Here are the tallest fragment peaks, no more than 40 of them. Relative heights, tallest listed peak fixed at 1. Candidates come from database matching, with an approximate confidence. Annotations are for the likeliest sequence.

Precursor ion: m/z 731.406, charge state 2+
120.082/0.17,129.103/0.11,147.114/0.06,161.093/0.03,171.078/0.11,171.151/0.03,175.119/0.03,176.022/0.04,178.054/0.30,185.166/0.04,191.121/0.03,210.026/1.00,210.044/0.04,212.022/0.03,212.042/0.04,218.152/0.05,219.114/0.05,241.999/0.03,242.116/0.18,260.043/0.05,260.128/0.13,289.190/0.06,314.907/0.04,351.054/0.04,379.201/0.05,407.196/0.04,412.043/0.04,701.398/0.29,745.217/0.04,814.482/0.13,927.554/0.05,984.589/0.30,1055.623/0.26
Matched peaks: 120.082 = F immonium; 129.103 = y1-H2O; 147.114 = y1; 161.093 = a2; 171.078 = b2-H2O; 191.121 = int AF-CO; 218.152 = y2; 219.114 = int AF; 242.116 = b3-H2O; 260.128 = b3; 289.190 = y3; 379.201 = a4; 407.196 = b4; 701.398 = y7; 814.482 = y8; 984.589 = y10; 1055.623 = y11
Candidate: TSAFAGLLGQQVAAK 0.99
Formula: C65H108N18O20
Monoisotopic mass: 1460.7987 Da
Matched intensity: 53%
Bond coverage: 8 of 14
Neutral mass: 1460.797 Da
Order not fixed by the main ion series: T1-A3, G6-L7, G9-V12

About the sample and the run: Protein digestion was performed with trypsin. Instrument of acquisition: Q Exactive.